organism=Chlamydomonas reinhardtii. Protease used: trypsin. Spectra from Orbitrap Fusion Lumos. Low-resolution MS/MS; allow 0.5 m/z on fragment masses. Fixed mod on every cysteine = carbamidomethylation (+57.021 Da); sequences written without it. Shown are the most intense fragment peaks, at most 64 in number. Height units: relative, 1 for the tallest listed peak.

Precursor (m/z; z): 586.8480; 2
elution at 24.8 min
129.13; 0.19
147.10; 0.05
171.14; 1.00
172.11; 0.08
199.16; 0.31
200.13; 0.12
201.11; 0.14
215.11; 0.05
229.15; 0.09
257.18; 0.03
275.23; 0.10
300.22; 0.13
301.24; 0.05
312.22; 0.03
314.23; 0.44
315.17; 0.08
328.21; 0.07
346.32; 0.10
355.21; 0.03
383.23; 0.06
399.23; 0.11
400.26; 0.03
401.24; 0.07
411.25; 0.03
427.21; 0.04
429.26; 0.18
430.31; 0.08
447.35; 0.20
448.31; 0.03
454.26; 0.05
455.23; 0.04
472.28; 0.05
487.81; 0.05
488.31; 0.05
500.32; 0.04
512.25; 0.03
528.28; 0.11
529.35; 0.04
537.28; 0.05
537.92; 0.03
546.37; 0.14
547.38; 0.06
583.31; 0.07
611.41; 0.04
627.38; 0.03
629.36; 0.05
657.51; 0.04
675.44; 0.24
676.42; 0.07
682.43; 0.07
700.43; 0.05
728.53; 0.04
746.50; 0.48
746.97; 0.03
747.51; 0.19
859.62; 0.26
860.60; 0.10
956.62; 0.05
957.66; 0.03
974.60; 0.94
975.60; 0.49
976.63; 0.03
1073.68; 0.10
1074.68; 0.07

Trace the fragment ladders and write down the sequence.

The 2+ precursor at m/z 586.8480 corresponds to a neutral mass of 1171.681 Da.

Beginning at water plus a proton (19.018), read the y ions from the C-terminus:
y1 147.10: +128.08 = K/Q
y2 275.23: +128.13 = K/Q
y3 346.32: +71.09 = A
y4 447.35: +101.03 = T
y5 546.37: +99.02 = V
y6 675.44: +129.07 = E
y7 746.50: +71.06 = A
y8 859.62: +113.12 = L/I
y9 974.60: +114.98 = D
y10 1073.68: +99.08 = V
MH+ minus the last y ion: 99.01 = V

b series | from N-terminus | start H+ (1.007):
b2 199.16: +198.15 = maybe P + T, or V + V; order not shown
b3 314.23: +115.07 = D
b4 427.21: +112.98 = L/I
b6 627.38: +200.17 = maybe A + E, or L/I + S, or T + V; order not shown

Peptide match VVDLAEVTAKK; calc. mass 1171.681 Da. Note that the steps do not separate L from I or K from Q.

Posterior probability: 99%
Matched peaks: 147.10 y1; 275.23 y2; 346.32 y3; 447.35 y4; 546.37 y5; 675.44 y6; 746.50 y7; 859.62 y8; 974.60 y9; 487.81 y9^2; 1073.68 y10; 199.16 b2; 314.23 b3; 427.21 b4; 627.38 b6; 129.13 y1-H2O; 257.18 y2-H2O; 328.21 y3-H2O; 429.26 y4-H2O; 657.51 y6-H2O; 728.53 y7-H2O; 956.62 y9-H2O; 171.14 a2; 399.23 a4; 448.31 y4+i; 547.38 y5+i; 676.42 y6+i; 860.60 y8+i; 975.60 y9+i; 1074.68 y10+i